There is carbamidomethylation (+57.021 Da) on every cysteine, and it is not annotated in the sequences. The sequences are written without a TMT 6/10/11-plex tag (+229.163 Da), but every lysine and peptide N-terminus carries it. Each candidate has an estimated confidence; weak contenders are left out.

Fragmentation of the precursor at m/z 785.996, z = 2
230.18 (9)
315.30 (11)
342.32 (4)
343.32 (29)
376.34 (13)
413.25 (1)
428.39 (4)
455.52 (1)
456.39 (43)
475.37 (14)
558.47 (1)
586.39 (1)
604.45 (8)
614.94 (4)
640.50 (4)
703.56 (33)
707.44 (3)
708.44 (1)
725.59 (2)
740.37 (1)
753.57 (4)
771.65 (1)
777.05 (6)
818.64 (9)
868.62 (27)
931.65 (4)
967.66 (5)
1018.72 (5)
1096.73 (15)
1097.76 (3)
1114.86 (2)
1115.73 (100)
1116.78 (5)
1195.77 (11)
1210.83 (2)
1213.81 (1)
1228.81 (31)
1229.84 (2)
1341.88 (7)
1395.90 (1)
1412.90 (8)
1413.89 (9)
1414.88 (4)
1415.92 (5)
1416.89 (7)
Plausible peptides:
1) ILPSLDVEVK | almost certain, 99%
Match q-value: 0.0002
From protein: Protein THEMIS (THEMIS, Q8N1K5)
Taxon: Homo sapiens
Neutral mass: 1569.977 Da
Order not fixed by the main ion series: none
Annotated peaks:
m/z 315.30: a1
m/z 343.32: b1
m/z 376.34: y1
m/z 428.39: a2
m/z 456.39: b2
m/z 475.37: y2
m/z 604.45: y3
m/z 614.94: y9²⁺
m/z 640.50: b4
m/z 703.56: y4
m/z 753.57: b5
m/z 777.05: parent-H2O²⁺
m/z 818.64: y5
m/z 868.62: b6
m/z 931.65: y6
m/z 967.66: b7
m/z 1018.72: y7
m/z 1096.73: b8
m/z 1115.73: y8
m/z 1116.78: y8 M+1
m/z 1195.77: b9
m/z 1210.83: y9-H2O
m/z 1228.81: y9
m/z 1229.84: y9 M+1

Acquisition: Organism of origin: Homo sapiens. Conditions of this sample: run type: fraction series; strain: Jurkat; material: cells; health: T-cell acute lymphoblastic leukemia cell line; time: 4 hours; tmt channels: vehicle (DMSO) x3, ALV1 1 µM, ALV2 1 µM; fraction: 23. Digest: trypsin. Acquisition: CID on Orbitrap Fusion Lumos. Low-resolution MS/MS; allow 0.5 m/z on fragment masses.